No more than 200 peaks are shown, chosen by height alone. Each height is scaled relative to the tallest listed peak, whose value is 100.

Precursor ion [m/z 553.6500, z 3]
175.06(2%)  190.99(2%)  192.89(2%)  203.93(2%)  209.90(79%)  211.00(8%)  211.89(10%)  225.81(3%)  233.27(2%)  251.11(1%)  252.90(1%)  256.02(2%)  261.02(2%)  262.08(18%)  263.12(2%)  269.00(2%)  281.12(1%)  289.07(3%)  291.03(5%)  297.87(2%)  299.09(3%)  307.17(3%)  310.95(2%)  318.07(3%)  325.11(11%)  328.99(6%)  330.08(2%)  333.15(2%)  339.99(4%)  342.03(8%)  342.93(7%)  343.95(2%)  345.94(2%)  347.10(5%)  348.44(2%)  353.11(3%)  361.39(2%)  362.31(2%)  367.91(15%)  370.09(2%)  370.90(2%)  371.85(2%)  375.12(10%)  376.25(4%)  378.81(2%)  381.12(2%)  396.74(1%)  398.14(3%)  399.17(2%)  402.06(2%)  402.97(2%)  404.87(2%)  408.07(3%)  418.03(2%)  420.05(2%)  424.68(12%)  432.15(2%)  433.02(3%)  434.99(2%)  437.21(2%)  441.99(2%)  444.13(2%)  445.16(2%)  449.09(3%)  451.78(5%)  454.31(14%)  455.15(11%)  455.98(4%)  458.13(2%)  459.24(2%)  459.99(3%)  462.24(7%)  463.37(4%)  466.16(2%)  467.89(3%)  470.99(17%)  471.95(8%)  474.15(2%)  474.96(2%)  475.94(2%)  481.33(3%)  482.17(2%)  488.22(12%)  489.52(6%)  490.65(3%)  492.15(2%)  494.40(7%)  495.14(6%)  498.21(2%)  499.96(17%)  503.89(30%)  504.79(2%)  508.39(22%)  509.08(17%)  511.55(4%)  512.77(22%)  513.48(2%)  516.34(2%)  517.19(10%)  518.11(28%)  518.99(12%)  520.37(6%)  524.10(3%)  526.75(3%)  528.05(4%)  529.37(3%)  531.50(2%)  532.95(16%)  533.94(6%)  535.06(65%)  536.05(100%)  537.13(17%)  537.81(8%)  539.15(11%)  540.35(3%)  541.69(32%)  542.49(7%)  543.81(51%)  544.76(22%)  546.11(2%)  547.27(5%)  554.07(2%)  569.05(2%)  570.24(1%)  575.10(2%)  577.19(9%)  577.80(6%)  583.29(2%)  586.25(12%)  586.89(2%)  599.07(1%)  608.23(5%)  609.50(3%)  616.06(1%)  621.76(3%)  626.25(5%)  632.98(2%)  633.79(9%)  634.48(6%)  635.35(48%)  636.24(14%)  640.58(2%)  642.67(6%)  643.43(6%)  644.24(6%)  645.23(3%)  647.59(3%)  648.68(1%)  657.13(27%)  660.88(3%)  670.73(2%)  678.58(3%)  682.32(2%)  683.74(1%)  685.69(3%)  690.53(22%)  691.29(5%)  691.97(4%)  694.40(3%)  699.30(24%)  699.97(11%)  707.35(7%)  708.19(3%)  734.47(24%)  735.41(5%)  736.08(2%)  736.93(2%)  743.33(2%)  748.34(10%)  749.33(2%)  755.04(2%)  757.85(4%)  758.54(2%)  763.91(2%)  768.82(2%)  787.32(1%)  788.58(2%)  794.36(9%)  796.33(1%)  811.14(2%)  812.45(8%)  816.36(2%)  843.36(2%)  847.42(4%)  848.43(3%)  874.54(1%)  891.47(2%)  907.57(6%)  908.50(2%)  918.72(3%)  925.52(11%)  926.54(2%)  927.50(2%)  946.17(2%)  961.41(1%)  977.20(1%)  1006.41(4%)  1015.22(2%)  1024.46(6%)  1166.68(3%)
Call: SGTTPLSPAIVFILDK 99%
Mass error: -0.5 ppm
Share of listed intensity explained: 28%
Bonds covered: 9 of 15
Observed mass: 1657.928 Da
Residues the ladder does not order: S1-T4, L6-S7, P8-A9, D15-K16
Identified fragments: 262.08: y2 | 375.12: y3 | 488.22: y4 | 635.35: y5 | 734.47: y6 | 367.91: y6^2 | 847.42: y7 | 508.39: y9^2 | 657.13: y12^2 | 347.10: b4 | 444.13: b5 | 644.24: b7 | 812.45: b9 | 925.52: b10 | 1024.46: b11 | 512.77: b11^2 | 586.25: b12^2 | 699.30: b14^2 | 539.15: b6-H2O | 794.36: b9-H2O | 454.31: b10-H2O^2 | 503.89: b11-H2O^2 | 633.79: b13-H2O^2 | 690.53: b14-H2O^2 | 636.24: y5 isotope | 645.23: b7 isotope | 735.41: y6 isotope | 926.54: b10 isotope

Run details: The protease here was trypsin. MS2 fragmentation method: CID. Fragments were measured at unit resolution, so match them within 0.5 m/z.